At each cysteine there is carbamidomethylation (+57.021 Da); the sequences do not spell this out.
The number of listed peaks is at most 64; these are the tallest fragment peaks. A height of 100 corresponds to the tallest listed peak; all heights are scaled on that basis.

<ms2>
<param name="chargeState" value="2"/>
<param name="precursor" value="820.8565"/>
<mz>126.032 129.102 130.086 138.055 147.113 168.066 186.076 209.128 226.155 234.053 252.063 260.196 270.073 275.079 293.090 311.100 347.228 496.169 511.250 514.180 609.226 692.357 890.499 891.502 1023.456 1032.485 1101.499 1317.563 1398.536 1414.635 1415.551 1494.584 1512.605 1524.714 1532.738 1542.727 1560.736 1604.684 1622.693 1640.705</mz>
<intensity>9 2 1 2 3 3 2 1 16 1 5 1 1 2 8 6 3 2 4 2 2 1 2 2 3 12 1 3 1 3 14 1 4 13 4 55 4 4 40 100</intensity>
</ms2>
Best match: KPSES[Phospho]PDQSEESIK
ID confidence: probable
Alternative assignments: KPS[Phospho]ESPDQSEESIK, unlikely
Mods: phosphorylation on S5 | Calculated monoisotopic mass: 1639.6978 Da | Precursor error: +0.4 ppm | Intensity explained: 50% | Cleavages seen: 6 of 13 | Measured neutral mass: 1639.698 Da
Ions assigned (top candidate):
  129.102 y1-18
  130.086 y1-17
  147.113 y1
  209.128 b2-17
  226.155 b2
  260.196 y2
  347.228 y3
  511.250 b5-98
  609.226 b5
  1032.485 y9
  1101.499 y10-98
  1317.563 y12-98
  1398.536 y12-17
  1414.635 y13-98
  1415.551 y12
  1494.584 b13
  1512.605 y13
  1640.705 prec

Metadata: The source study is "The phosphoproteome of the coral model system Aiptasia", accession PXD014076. Sample from Exaiptasia diaphana. Recorded for this sample: material: whole anemones; extract: TiO2 phosphopeptide enrichment after high pH fractionation. Digest: trypsin. Fragment peaks have been charge-reduced to 1+ wherever their charge could be determined.